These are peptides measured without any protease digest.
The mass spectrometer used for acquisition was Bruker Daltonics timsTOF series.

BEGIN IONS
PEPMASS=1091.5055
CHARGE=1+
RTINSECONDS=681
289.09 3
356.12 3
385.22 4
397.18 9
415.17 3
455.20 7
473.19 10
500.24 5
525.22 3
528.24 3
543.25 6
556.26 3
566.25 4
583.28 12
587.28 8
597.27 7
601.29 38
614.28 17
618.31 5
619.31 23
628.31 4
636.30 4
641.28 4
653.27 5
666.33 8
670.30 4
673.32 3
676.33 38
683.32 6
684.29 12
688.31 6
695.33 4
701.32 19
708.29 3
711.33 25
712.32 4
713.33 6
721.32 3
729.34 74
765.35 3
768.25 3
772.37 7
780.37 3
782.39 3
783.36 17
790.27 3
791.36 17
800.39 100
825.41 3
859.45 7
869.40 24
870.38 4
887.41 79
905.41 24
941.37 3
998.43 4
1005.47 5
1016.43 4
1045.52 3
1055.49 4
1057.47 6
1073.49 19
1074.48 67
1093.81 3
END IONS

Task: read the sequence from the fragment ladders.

The neutral mass calculated from the precursor m/z 1091.5055 and charge 1+ is 1090.498 Da.

Here is the y series, read from the C-terminus and starting from water plus a proton (19.018):
y? 619.31: +600.29 = a stretch of undetermined residues
y? 676.33: +57.02 = G
y? 791.36: +115.03 = D
y? 905.41: +114.05 = N
Step from the last y ion to MH+: 186.10 = possibly W, or S + V (order not shown)

b series, N-terminal residue first, counted from a proton (1.007):
b? 473.19: +472.18 = a stretch of undetermined residues
b? 601.29: +128.10 = K
b? 729.34: +128.05 = Q
b? 800.39: +71.05 = A
b? 887.41: +87.02 = S
How far from the last b ion to MH+ minus water? 186.08 = W

Result: <186.10>NDGKQASW, incomplete where a mass is shown.

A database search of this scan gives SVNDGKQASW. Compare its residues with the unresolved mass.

186.10 Da is SV, whose residues add up to 186.100.
Its calculated mass is 1090.504 Da, and the precursor gives 1090.498.

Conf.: secure
What each peak is: 385.22 -> GKQA internal; 473.19 -> b5; 583.28 -> b6-18; 601.29 -> b6; 619.31 -> y5; 676.33 -> y6; 711.33 -> b7-18; 712.32 -> b7-17; 729.34 -> b7; 782.39 -> b8-18; 783.36 -> b8-17; 791.36 -> y7; 800.39 -> b8; 869.40 -> b9-18; 870.38 -> b9-17; 887.41 -> b9; 905.41 -> y8; 1073.49 -> prec-18; 1074.48 -> prec-17